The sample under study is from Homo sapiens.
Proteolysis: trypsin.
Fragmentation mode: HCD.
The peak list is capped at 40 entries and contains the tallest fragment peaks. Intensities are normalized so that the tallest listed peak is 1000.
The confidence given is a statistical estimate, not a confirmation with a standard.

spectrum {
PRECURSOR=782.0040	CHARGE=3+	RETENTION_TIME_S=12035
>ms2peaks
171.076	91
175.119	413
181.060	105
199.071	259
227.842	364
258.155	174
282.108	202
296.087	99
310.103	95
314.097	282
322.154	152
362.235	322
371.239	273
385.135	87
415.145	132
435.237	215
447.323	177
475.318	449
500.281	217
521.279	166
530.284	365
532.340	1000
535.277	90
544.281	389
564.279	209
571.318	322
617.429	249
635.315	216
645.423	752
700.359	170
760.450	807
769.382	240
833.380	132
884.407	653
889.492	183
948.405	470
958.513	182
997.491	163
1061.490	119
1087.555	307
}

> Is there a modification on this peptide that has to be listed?
Yes, report a TMTpro tag on the N-terminus, phosphorylation on S7, phosphorylation on S11 and oxidation on M16.

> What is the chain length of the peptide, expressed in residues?
Peptide length = 17 residues.

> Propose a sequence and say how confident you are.
(+304.21)-GIGLDES(+79.97)ELDS(+79.97)EAELM(+15.99)R
Confidence: 99%

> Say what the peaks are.
175.119: y1; 258.155: y2-CH4SO; 322.154: y2; 362.235: b1; 371.239: y3-CH4SO; 435.237: y3; 447.323: a2; 475.318: b2; 500.281: y4-CH4SO; 532.340: b3; 564.279: y4; 571.318: y5-CH4SO; 617.429: a4; 635.315: y5; 645.423: b4; 700.359: y6-CH4SO; 760.450: b5; 833.380: y7-H3PO4; 889.492: b6; 948.405: y8-H3PO4; 958.513: b7-H3PO4; 1061.490: y9-H3PO4; 1087.555: b8-H3PO4

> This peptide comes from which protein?
Trimethylguanosine synthase (TGS1, Q96RS0), residues 79 to 95.

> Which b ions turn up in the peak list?
b1, b2, b3, b4, b5 and b6.